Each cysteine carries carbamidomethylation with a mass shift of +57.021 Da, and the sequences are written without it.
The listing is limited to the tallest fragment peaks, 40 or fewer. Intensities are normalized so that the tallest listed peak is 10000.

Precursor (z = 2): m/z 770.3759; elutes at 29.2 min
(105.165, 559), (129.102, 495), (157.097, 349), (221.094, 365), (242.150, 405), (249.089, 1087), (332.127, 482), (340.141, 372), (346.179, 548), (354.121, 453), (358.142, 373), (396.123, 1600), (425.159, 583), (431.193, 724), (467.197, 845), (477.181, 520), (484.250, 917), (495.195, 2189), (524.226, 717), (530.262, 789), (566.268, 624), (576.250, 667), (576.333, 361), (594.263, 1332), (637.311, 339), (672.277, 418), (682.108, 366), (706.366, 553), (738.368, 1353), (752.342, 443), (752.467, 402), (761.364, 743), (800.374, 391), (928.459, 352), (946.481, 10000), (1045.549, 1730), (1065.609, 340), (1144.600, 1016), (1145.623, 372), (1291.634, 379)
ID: M[+15.9949]TM[+15.9949]VVPGTDDSVKK
Match confidence: 90%
Mods: oxidation on M1 and oxidation on M3
Molecular formula: C63H110N16O24S2
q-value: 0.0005
Neutral mass: 1538.737 Da
Order taken from the database: M1-T2, P6-D9, D10-K14
Fragment matches:
576.333: y5+
946.481: y9+
1045.549: y10+ +V
249.089: b2+ +M[+15.9949]T
396.123: b3+ +M[+15.9949]
495.195: b4+ +V
594.263: b5+ +V
129.102: y1-H2O+
928.459: y9-H2O+
332.127: b3-CH4SO+
431.193: b4-CH4SO+
477.181: b4-H2O+
530.262: b5-CH4SO+
576.250: b5-H2O+
221.094: a2+
467.197: a4+
566.268: a5+
738.368: precursor-CH4SO++
761.364: precursor-H2O++
346.179: internal-M[+15.9949]VV

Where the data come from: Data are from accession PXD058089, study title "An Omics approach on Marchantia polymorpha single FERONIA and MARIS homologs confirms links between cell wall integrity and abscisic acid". Sample from Marchantia polymorpha. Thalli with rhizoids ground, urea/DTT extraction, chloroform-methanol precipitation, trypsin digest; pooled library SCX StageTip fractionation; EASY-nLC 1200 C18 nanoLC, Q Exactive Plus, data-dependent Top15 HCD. Sample details: run type: fraction series; material: thallus with rhizoids; pooled conditions: Tak-1, Tak-2, Mpfer-1, Mpmri-1; extract: strong cation exchange fractionation; fraction: SCX fraction 5. Protease: trypsin. Spectra from Q Exactive Plus, fragmentation method HCD.